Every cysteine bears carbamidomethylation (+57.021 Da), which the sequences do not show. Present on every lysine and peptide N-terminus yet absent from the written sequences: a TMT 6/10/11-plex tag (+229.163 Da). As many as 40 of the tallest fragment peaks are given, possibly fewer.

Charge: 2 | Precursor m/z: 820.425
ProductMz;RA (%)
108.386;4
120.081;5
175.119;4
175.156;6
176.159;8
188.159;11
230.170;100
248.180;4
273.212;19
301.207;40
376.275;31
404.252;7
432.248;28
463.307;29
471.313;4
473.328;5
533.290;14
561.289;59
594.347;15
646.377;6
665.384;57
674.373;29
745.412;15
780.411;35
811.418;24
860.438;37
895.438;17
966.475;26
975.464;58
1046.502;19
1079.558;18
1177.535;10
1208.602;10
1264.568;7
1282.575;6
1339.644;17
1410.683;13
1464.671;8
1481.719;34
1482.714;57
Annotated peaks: 376.275 = y1, 463.307 = y2, 594.347 = y3, 665.384 = y4, 780.411 = y5, 895.438 = y6, 966.475 = y7, 1079.558 = y8, 1208.602 = y9, 1339.644 = y10, 301.207 = b1, 432.248 = b2, 561.289 = b3, 674.373 = b4, 745.412 = b5, 860.438 = b6, 975.464 = b7, 1046.502 = b8, 1177.535 = b9, 1264.568 = b10, 273.212 = a1, 404.252 = a2, 533.290 = a3, 646.377 = a4, 811.418 = parent-H2O++, 230.170 = whole tag
Leading candidate: AMELADDAMSK, probability 0.99
PTMs: only the fixed ones
Molecular formula: C63[13C]8H120N14[15N]2O23S2
Calculated mass: 1638.8363 Da
Explained intensity: 81%
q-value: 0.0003
From protein: DNA mismatch repair protein Msh6 (MSH6, E1BYJ2)
Location: 151-161
Neutral mass: 1638.835 Da

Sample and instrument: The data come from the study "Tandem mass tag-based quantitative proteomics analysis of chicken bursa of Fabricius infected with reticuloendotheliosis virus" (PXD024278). The sample comes from Gallus gallus. Conditions of this sample: strain: specific-pathogen-free chicken; material: bursa of Fabricius; fraction: 5. Cleaved with trypsin. The spectra come from Q Exactive Plus, and fragmentation was by HCD.